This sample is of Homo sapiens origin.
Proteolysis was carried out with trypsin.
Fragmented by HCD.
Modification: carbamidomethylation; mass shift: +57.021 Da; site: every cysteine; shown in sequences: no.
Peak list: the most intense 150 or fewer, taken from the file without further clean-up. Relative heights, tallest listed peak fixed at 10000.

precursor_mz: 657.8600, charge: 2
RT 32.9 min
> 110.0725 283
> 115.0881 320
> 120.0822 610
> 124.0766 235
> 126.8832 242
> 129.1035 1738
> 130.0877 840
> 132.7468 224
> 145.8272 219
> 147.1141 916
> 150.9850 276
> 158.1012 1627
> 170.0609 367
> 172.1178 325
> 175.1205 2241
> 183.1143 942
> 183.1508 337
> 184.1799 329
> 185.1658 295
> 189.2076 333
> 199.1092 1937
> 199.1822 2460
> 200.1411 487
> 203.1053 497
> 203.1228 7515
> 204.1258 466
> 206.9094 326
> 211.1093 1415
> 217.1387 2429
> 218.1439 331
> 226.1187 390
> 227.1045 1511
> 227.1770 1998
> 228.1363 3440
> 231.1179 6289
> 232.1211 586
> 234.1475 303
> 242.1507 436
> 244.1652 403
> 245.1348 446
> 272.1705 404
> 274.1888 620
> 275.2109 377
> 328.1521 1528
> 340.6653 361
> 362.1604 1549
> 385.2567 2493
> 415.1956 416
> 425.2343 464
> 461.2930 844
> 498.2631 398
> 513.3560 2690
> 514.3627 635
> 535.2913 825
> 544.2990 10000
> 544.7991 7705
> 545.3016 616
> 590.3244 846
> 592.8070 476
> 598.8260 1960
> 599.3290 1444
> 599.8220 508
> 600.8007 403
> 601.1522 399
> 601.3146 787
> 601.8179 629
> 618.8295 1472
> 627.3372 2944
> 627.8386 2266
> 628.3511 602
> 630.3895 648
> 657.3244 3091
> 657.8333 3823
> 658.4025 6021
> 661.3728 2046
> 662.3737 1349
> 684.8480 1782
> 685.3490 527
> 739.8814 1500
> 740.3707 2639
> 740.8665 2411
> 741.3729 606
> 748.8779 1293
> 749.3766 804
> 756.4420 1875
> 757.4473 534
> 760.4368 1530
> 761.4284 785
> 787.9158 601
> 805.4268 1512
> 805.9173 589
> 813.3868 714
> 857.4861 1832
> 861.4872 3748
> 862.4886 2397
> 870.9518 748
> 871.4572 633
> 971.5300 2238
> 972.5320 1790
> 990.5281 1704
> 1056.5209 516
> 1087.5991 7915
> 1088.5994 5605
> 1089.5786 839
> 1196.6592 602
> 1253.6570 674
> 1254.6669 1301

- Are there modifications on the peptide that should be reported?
  No modification to report.

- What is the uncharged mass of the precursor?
  Mass (neutral) 1313.705 Da, computed as (m/z − 1.00728) × 2.

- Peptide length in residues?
  11 residues.

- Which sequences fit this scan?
  * INPETVAEWKK | 99%

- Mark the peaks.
  129.1035 y1-H2O
130.0877 y1-NH3
147.1141 y1
200.1411 a2
211.1093 b2-NH3
228.1363 b2
275.2109 y2
328.1521 internal PET
461.2930 y3
498.2631 internal PETVA
535.2913 y9-H2O^2
544.2990 y9^2
544.7991 y9^2 iso1
545.3016 y9^2 iso2
590.3244 y4
592.8070 y10-NH3^2
601.3146 y10^2
601.8179 y10^2 iso1
661.3728 y5
662.3737 y5 iso1
760.4368 y6
861.4872 y7
862.4886 y7 iso1
990.5281 y8
1087.5991 y9
1088.5994 y9 iso1

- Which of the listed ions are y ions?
  y1, y2, y3, y4, y5, y6, y7, y8, y9 and y10.